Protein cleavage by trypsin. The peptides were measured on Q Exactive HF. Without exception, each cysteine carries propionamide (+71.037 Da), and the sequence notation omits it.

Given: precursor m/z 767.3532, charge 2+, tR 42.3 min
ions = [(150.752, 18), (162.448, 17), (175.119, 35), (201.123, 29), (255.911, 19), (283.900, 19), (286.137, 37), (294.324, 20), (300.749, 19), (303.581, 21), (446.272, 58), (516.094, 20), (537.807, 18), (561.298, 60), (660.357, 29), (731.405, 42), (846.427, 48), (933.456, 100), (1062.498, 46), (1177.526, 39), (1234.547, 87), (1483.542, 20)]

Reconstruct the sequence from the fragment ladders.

The precursor has m/z 767.3532 and charge 2+, which gives a neutral mass of 1532.692 Da.

y series, read from the C-terminus, starting from water plus a proton (19.018):
y1 175.119: +156.101 = R
y ion 446.272: +271.153 = unidentified residues
y ion 561.298: +115.026 = D
y ion 660.357: +99.059 = V
y ion 731.405: +71.048 = A
y ion 846.427: +115.022 = D
y ion 933.456: +87.029 = S
y ion 1062.498: +129.042 = E
y ion 1177.526: +115.028 = D
y ion 1234.547: +57.021 = G
From the last y ion to the intact peptide (MH+): 299.15 = a gap (could be L/I + W, in either order)

Combined: <gap 299.15>GDESDAVD<gap 271.153>R. These steps give only the mass of each gap.

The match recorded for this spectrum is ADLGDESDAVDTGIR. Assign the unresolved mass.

Gap 299.15 -> ADL (299.148)
Gap 271.153 -> TGI (271.153)
The whole peptide comes to 1532.695 Da, against 1532.692 measured.

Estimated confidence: 99%
Fragment annotation: 175.119 y1 +R; 446.272 y4 +TGI; 561.298 y5 +D; 660.357 y6 +V; 731.405 y7 +A; 846.427 y8 +D; 933.456 y9 +S; 1062.498 y10 +E; 1177.526 y11 +D; 1234.547 y12 +G; 286.137 int(DLG)